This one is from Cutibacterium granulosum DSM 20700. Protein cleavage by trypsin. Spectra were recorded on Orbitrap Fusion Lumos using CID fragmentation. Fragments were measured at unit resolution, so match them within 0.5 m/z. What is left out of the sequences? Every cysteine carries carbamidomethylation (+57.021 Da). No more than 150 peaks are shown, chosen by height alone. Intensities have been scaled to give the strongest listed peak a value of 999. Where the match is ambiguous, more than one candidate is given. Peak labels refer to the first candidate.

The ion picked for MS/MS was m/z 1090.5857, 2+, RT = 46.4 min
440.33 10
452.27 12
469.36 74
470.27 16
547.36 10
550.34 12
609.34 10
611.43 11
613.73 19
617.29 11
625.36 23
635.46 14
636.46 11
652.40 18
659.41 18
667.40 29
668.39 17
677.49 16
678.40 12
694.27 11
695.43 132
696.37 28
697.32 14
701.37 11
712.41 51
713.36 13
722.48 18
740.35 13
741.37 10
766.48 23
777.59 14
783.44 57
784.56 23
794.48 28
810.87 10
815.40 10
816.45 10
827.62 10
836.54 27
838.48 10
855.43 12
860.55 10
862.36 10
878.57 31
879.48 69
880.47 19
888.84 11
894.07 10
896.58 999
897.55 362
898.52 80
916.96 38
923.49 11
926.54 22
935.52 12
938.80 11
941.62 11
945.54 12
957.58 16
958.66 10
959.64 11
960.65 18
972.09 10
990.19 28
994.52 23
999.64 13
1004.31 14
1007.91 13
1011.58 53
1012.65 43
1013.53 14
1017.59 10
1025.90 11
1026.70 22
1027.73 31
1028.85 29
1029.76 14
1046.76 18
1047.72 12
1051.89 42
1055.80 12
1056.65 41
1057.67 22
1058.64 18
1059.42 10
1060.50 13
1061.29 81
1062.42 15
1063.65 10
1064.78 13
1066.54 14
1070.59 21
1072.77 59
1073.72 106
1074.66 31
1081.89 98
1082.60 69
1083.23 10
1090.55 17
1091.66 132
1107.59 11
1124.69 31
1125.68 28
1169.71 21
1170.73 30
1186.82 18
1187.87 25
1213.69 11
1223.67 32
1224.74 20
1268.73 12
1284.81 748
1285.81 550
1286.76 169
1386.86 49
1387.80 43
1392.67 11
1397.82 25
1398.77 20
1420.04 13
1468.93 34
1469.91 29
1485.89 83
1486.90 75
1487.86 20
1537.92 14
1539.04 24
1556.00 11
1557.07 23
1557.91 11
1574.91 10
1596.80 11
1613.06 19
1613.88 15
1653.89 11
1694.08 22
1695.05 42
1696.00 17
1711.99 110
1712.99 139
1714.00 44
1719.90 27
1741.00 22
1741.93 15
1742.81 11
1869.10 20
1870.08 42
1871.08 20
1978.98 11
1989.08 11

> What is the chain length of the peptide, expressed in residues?
Peptide length = 19 residues.

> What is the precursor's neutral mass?
2179.157 Da. Working: subtract the proton mass 1.00728 from the m/z, then multiply by 2.

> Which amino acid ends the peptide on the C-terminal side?
R = arginine.

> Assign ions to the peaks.
| m/z | ion |
|---|---|
| 625.36 | y5 |
| 712.41 | y6 |
| 783.44 | y7 |
| 896.58 | y8 |
| 1011.58 | y9 |
| 1124.69 | y10 |
| 1223.67 | y11 |
| 1386.86 | y12 |
| 1485.89 | y13 |
| 1711.99 | y15 |
| 469.36 | b4 |
| 695.43 | b6 |
| 794.48 | b7 |
| 1056.65 | b9 |
| 1169.71 | b10 |
| 1284.81 | b11 |
| 1397.82 | b12 |
| 1468.93 | b13 |
| 1741.00 | b16 |
| 878.57 | y8-H2O |
| 879.48 | y8-NH3 |
| 994.52 | y9-NH3 |
| 1694.08 | y15-H2O |
| 1539.04 | b14-NH3 |
| 667.40 | a6 |
| 1712.99 | a16 |
| 1081.89 | precursor-H2O++ |
| 470.27 | b4 iso1 |
| 696.37 | b6 iso1 |
| 713.36 | y6 iso1 |
| 784.56 | y7 iso1 |
| 880.47 | y8-NH3 iso1 |
| 897.55 | y8 iso1 |
| 1012.65 | y9 iso1 |
| 1057.67 | b9 iso1 |
| 1125.68 | y10 iso1 |
| 1224.74 | y11 iso1 |
| 1285.81 | b11 iso1 |
| 1387.80 | y12 iso1 |
| 1398.77 | b12 iso1 |
| 1469.91 | b13 iso1 |
| 1486.90 | y13 iso1 |
| 1741.93 | b16 iso1 |

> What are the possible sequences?
LAQRPEVYVLDLASGQQHR (prob. 0.99)

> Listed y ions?
y5, y6, y7, y8, y9, y10, y11, y12, y13 and y15.

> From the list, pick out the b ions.
b4, b6, b7, b9, b10, b11, b12, b13 and b16.

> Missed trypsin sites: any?
The peptide contains none.

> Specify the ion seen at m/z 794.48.
It is b7 at m/z 794.48: the first 7 residues (LAQRPEV), charge 1+.